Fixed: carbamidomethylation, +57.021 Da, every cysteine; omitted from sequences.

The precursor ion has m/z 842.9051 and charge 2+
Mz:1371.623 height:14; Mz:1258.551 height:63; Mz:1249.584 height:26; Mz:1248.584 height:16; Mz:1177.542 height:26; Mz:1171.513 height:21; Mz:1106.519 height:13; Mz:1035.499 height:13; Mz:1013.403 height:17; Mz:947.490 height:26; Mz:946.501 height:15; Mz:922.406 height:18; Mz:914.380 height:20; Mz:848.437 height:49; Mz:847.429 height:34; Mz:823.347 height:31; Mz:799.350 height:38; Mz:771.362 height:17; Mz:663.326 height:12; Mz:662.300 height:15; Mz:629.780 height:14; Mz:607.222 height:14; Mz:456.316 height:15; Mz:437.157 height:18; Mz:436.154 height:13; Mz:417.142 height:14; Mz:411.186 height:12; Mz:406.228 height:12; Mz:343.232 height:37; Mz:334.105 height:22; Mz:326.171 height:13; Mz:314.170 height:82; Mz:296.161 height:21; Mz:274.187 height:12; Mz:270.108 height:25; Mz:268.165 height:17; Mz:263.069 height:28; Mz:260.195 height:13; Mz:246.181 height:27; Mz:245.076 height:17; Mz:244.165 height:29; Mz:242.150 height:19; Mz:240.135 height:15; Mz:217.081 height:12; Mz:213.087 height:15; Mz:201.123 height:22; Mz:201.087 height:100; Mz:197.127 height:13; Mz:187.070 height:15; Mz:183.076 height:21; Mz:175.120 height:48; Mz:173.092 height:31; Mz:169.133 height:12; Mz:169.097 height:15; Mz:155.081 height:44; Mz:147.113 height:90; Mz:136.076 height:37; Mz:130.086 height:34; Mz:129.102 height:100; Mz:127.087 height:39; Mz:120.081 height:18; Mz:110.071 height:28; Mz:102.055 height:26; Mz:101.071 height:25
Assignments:
147.11 y1
246.18 y2
662.30 y6
799.35 y7
914.38 y8
1171.51 y11
1258.55 y12
629.78 y12 2+
201.09 b2
314.17 b3
129.10 y1-H2O
130.09 y1-NH3
183.08 b2-H2O
296.16 b3-H2O
1177.54 b12-H2O
102.06 a1
173.09 a2
110.07 imm H
Rank 1: EALLSSAVDHGS(fo)DEVK - 85%
Formula: C70H113N19O29 | Theoretical neutral mass: 1683.7952 Da | Explained intensity: 44% | Neutral mass: 1683.796 Da

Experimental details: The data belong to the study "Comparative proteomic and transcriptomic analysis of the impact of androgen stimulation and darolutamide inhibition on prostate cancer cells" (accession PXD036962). The sample material stems from Homo sapiens. Sample conditions: strain: VCaP; material: prostate cancer cell line. The digest was prepared with trypsin. The instrument in this experiment was Q Exactive Plus; ions were fragmented by HCD.